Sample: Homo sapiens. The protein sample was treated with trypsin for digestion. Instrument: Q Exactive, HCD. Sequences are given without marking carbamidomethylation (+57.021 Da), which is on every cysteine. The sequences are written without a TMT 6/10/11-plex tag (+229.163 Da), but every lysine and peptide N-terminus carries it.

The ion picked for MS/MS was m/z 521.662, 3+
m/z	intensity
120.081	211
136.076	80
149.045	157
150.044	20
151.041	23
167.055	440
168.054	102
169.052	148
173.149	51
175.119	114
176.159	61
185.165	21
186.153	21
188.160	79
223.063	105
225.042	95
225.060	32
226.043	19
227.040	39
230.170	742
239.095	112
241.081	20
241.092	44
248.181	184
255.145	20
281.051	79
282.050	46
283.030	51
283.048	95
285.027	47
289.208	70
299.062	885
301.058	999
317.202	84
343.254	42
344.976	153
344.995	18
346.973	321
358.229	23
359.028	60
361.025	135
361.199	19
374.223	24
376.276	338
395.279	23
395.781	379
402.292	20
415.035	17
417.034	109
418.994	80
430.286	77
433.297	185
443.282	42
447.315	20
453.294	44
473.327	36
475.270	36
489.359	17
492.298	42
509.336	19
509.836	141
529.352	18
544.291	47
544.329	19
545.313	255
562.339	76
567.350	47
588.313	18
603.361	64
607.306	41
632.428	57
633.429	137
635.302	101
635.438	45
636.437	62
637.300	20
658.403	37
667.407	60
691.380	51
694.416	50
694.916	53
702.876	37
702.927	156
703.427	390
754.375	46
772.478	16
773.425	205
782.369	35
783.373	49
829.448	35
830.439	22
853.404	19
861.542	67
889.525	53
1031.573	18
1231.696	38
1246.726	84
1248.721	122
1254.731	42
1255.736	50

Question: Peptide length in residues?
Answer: Its length is 8 residues.

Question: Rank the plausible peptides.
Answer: SLDIDGKK
Assignment confidence: 99%

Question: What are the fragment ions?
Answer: 230.170 (intact tag), 395.781 (y(3) 2+), 376.276 (y(1)), 545.313 (b(3)), 773.425 (b(5)), 509.836 (y(5) 2+), 317.202 (b(1)), 430.286 (b(2)), 289.208 (a(1)), 567.350 (y(6) 2+), 453.294 (y(4) 2+), 658.403 (b(4)), 830.439 (b(6)), 402.292 (a(2))

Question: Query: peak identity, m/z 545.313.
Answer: m/z 545.313: b(3), the first 3 residues (SLD), charge 1+.

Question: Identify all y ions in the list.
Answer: y1, y3, y4, y5 and y6.

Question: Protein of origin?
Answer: Ras-related protein Rab-19 (RAB19, A4D1S5), residues 58 to 65.

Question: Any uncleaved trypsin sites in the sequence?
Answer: 1 missed, following K7.